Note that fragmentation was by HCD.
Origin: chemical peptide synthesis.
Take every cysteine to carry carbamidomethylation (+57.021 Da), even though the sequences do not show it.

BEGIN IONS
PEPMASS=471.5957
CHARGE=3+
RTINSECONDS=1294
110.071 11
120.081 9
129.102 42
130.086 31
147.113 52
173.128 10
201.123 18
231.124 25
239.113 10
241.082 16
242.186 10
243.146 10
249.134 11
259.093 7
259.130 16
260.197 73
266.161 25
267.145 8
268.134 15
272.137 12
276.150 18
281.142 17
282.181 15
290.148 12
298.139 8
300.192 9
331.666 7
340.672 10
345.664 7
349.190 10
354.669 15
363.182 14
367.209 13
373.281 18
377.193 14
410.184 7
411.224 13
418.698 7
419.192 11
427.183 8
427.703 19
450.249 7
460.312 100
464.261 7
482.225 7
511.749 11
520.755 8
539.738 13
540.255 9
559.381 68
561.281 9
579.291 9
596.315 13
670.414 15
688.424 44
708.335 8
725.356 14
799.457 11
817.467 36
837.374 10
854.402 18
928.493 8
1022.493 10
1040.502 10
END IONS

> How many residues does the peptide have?
12 residues long.

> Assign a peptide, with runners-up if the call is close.
KHTTQEEVSILK (99%)

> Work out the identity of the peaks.
110.071 → imm. H
129.102 → y1-H2O
130.086 → y1-NH3
147.113 → y1
173.128 → SI-CO internal
201.123 → SI internal
239.113 → HT internal
241.082 → EE-H2O internal
242.186 → y2-H2O
249.134 → b2-NH3
259.093 → EE internal
260.197 → y2
266.161 → b2
282.181 → VSI-H2O internal
290.148 → b5-NH3 2+
300.192 → VSI internal
354.669 → b6-NH3 2+
363.182 → b6 2+
367.209 → b3
373.281 → y3
418.698 → b7-H2O 2+
419.192 → b7-NH3 2+
427.703 → b7 2+
450.249 → b4-H2O
460.312 → y4
464.261 → y8-H2O 2+
511.749 → b9-H2O 2+
520.755 → b9 2+
559.381 → y5
579.291 → b5-NH3
596.315 → b5
670.414 → y6-H2O
688.424 → y6
708.335 → b6-NH3
725.356 → b6
799.457 → y7-H2O
817.467 → y7
837.374 → b7-NH3
854.402 → b7
928.493 → y8-NH3
1022.493 → b9-H2O
1040.502 → b9

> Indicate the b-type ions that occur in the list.
b2, b3, b5, b6, b7 and b9.

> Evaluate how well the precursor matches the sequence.
m/z (calc) = 471.5963; error = -1.3 ppm.

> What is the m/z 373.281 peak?
The ion y3 gives the peak at m/z 373.281; it corresponds to the last 3 residues (ILK), charge 1+.

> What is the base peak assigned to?
The ion at m/z 460.312 is y4, corresponding to the last 4 residues (SILK), charge 1+.